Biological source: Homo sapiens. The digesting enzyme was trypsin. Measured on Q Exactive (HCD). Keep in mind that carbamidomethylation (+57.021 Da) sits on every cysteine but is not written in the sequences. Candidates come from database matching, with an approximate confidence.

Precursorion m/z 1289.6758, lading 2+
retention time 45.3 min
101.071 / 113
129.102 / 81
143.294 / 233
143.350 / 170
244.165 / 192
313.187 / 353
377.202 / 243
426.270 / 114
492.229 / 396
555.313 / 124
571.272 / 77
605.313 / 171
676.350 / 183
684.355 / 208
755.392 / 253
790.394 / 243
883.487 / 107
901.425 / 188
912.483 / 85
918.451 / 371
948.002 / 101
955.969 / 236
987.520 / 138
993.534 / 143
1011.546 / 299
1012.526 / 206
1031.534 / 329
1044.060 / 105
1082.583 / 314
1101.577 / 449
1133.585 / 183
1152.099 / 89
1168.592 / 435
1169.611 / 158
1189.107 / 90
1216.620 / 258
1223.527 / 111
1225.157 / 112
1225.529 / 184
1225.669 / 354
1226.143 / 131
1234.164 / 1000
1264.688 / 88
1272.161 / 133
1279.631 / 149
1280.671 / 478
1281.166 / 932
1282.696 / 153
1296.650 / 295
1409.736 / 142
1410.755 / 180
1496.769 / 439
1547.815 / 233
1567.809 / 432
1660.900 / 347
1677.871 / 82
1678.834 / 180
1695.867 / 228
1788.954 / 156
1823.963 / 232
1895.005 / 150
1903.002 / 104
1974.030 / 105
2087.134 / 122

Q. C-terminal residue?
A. Residue: lysine (K).

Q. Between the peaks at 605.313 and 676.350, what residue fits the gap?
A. The gap comes to 71.037. The residue that fits is alanine (A), residue mass 71.037.

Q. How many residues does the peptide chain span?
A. Its length is 23 residues.

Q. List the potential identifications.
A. LAQLEEAKQASIQHIQNAIDTEK, very high

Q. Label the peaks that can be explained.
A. 101.071 is immonium Q, 129.102 is y1-H2O, 313.187 is b3, 377.202 is y3, 426.270 is b4, 492.229 is y4, 555.313 is b5, 605.313 is y5, 676.350 is y6, 684.355 is b6, 755.392 is b7, 790.394 is y7, 883.487 is b8, 901.425 is y8-NH3, 912.483 is y16^2+, 918.451 is y8, 948.002 is y17^2+, 987.520 is b18^2+, 993.534 is b9-H2O, 1011.546 is b9, 1012.526 is y18^2+, 1031.534 is y9, 1044.060 is b19^2+, 1082.583 is b10, 1101.577 is b20^2+, 1133.585 is y20^2+, 1152.099 is b21^2+, 1168.592 is y10, 1169.611 is b11, 1189.107 is y21-NH3^2+, 1216.620 is b22^2+, 1264.688 is b12-H2O, 1279.631 is y11-NH3, 1280.671 is precursor-H2O^2+, 1281.166 is precursor-NH3^2+, 1282.696 is b12, 1296.650 is y11, 1409.736 is y12, 1410.755 is b13, 1496.769 is y13, 1547.815 is b14, 1567.809 is y14, 1660.900 is b15, 1678.834 is y15-NH3, 1695.867 is y15, 1788.954 is b16, 1823.963 is y16, 1895.005 is y17, 1903.002 is b17, 1974.030 is b18, 2087.134 is b19

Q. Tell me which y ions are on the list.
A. y3, y4, y5, y6, y7, y8, y9, y10, y11, y12, y13, y14, y15, y16, y17, y18 and y20.